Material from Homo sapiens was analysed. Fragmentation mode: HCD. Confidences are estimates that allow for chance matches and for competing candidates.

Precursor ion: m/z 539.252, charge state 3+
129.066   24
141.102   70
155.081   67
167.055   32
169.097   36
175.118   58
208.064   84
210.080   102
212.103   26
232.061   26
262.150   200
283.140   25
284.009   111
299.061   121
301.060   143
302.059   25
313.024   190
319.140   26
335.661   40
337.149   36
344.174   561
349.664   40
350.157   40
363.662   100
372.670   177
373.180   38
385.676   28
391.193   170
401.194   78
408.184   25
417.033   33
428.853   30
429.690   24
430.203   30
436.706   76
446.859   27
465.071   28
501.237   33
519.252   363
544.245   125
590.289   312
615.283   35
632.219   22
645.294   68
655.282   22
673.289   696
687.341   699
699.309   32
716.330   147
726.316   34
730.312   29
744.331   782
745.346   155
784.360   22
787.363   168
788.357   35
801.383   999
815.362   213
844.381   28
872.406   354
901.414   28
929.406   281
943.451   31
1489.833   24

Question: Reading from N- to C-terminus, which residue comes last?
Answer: R, arginine.

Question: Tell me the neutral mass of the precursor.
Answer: 1614.734 Da; that is (m/z − 1.00728) times 3.

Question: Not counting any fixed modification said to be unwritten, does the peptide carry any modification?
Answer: Negative.

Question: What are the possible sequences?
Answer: GRSEGGEAAGGPAQESR
Certainty: firm
Lower-ranked matches: -

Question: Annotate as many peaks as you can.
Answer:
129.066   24 [AG internal]
141.102   70 [PA-CO internal]
155.081   67 [GP internal]
167.055   32 [unassigned]
169.097   36 [PA internal]
175.118   58 [y1]
208.064   84 [unassigned]
210.080   102 [unassigned]
212.103   26 [GGP internal]
232.061   26 [unassigned]
262.150   200 [y2]
283.140   25 [AGGP internal]
284.009   111 [unassigned]
299.061   121 [unassigned]
301.060   143 [unassigned]
302.059   25 [unassigned]
313.024   190 [unassigned]
319.140   26 [unassigned]
335.661   40 [y6-NH3(2+)]
337.149   36 [b7(2+)]
344.174   561 [y6(2+)]
349.664   40 [unassigned]
350.157   40 [unassigned]
363.662   100 [b8-H2O(2+)]
372.670   177 [b8(2+)]
373.180   38 [y3-H2O]
385.676   28 [unassigned]
391.193   170 [y3]
401.194   78 [y8(2+)]
408.184   25 [b9(2+)]
417.033   33 [unassigned]
428.853   30 [unassigned]
429.690   24 [unassigned]
430.203   30 [b4]
436.706   76 [unassigned]
446.859   27 [unassigned]
465.071   28 [unassigned]
501.237   33 [y4-H2O]
519.252   363 [y4]
544.245   125 [b6]
590.289   312 [y5]
615.283   35 [unassigned]
632.219   22 [unassigned]
645.294   68 [a7]
655.282   22 [b7-H2O]
673.289   696 [b7]
687.341   699 [y6]
699.309   32 [unassigned]
716.330   147 [a8]
726.316   34 [b8-H2O]
730.312   29 [unassigned]
744.331   782 [b8]
745.346   155 [unassigned]
784.360   22 [y8-NH3]
787.363   168 [a9]
788.357   35 [unassigned]
801.383   999 [y8]
815.362   213 [b9]
844.381   28 [unassigned]
872.406   354 [unassigned]
901.414   28 [a11]
929.406   281 [b11]
943.451   31 [y10]
1489.833   24 [unassigned]

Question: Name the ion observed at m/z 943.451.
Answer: The ion observed at m/z 943.451 is y10. It represents the last 10 residues (AAGGPAQESR), charge 1+.

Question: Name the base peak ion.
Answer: m/z 801.383 is identified as y8, representing the last 8 residues (GGPAQESR), charge 1+.

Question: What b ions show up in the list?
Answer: b4, b6, b7, b8, b9 and b11.